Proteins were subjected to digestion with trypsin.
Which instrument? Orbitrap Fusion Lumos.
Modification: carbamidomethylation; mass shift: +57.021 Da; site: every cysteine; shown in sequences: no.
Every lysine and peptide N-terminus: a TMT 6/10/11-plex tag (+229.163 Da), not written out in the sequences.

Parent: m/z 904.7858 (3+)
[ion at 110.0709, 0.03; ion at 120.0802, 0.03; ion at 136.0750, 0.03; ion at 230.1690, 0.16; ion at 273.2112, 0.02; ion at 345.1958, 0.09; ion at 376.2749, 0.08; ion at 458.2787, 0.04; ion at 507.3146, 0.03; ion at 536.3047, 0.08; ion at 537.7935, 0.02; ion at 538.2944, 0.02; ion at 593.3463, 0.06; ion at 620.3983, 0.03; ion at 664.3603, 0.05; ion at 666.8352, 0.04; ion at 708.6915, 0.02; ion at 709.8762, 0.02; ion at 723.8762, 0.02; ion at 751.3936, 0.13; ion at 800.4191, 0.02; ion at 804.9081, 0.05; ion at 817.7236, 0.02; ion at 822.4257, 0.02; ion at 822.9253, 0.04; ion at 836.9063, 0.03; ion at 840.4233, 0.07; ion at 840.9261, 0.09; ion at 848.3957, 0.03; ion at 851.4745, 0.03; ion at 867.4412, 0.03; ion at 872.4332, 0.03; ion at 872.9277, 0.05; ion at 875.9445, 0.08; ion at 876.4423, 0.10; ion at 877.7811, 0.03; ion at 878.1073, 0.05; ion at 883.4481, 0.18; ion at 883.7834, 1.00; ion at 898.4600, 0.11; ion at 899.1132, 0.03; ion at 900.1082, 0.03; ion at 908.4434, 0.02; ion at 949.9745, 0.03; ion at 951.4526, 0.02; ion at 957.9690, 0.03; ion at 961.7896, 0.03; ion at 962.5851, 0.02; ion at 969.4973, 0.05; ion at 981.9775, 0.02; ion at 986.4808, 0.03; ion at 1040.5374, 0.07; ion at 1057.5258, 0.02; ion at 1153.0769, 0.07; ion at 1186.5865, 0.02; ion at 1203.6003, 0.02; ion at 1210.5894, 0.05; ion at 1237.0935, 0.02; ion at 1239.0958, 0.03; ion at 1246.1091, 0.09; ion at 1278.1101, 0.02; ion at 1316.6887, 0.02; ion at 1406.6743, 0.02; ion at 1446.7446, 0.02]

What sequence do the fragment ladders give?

The precursor at m/z 904.7858 with charge 3+ has a neutral mass of 2711.336 Da.

y series | from C-terminus | start H2O + H+ (19.018):
y1 376.2749: +357.2571 = K(+229.16)
y2 536.3047: +160.0298 = C(+57.02)
y3 664.3603: +128.0556 = Q
y4 751.3936: +87.0333 = S
y5 898.4600: +147.0664 = F
y6 969.4973: +71.0373 = A
y7 1040.5374: +71.0401 = A
y8 1203.6003: +163.0629 = Y
y9 1316.6887: +113.0884 = L/I
From the end of the y ladder to the whole peptide (MH+): 1395.65 = an unread stretch

The b-ion series, read from the N-terminus, with a start of 1.007 (one proton):
b1 345.1958: +344.1885 = D with the terminal +229.16
b2 458.2787: +113.0829 = L/I
b? 867.4412: +409.1625 = an unread stretch

b 867.4412 plus y 1316.6887 differs from the neutral mass plus two protons by 529.22 = an unread stretch

Partial sequence: DL[409.1625][529.22]LYAAFSQCK. Read L as L or I.

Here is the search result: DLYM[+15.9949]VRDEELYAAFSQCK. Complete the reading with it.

YM[+15.9949]V accounts for the 409.1625 gap (calc. 409.167).
RDEE accounts for the 529.22 gap (calc. 529.213).
Peptide mass: 2711.334 Da (calculated).

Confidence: 0.99
Annotated peaks: 120.0802 is Imm-F, 136.0750 is Imm-Y, 230.1690 is tag ion, 345.1958 is b1, 376.2749 is y1, 458.2787 is b2, 536.3047 is y2, 593.3463 is a3, 664.3603 is y3, 751.3936 is y4, 836.9063 is b11^2, 867.4412 is b5, 872.4332 is b12^2, 872.9277 is b12^2 iso1, 883.4481 is precursor-CH4SO^3, 898.4600 is y5, 899.1132 is precursor-NH3^3, 969.4973 is y6, 1040.5374 is y7, 1203.6003 is y8, 1316.6887 is y9